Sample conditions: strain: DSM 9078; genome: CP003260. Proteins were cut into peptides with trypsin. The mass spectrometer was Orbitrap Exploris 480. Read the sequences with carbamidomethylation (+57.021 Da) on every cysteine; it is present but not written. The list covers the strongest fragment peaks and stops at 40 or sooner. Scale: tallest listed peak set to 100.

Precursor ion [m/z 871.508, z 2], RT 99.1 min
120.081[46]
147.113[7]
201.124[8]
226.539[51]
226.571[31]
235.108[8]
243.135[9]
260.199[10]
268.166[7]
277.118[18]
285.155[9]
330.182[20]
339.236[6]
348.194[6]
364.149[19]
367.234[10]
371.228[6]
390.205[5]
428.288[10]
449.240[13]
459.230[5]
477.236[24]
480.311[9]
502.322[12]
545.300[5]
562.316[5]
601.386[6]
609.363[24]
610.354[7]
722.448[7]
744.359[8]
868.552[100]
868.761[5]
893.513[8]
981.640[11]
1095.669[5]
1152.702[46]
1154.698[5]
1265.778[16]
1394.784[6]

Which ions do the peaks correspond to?
* 120.081 = Imm-F
* 147.113 = y1
* 201.124 = b2
* 235.108 = internal SF
* 243.135 = internal EI
* 260.199 = y2
* 268.166 = internal IPG
* 277.118 = internal FE
* 285.155 = internal IGN
* 330.182 = b3-H2O
* 348.194 = b3
* 364.149 = internal SFE
* 367.234 = internal PGIV
* 371.228 = y3-H2O
* 390.205 = internal FEI
* 449.240 = a4
* 459.230 = b4-H2O
* 477.236 = b4
* 502.322 = y4
* 601.386 = y5
* 609.363 = internal PGIVLE
* 744.359 = b7-NH3
* 868.552 = y8
* 981.640 = y9
* 1095.669 = y10
* 1152.702 = y11
* 1265.778 = y12

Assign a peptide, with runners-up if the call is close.
LSFEIGNIPGIVLEIK
Confidence: secure, 99%

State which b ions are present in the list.
b2, b3 and b4.

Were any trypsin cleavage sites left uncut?
No, none.

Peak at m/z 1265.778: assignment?
The signal at m/z 1265.778 corresponds to y12, namely the last 12 residues (IGNIPGIVLEIK), charge 1+.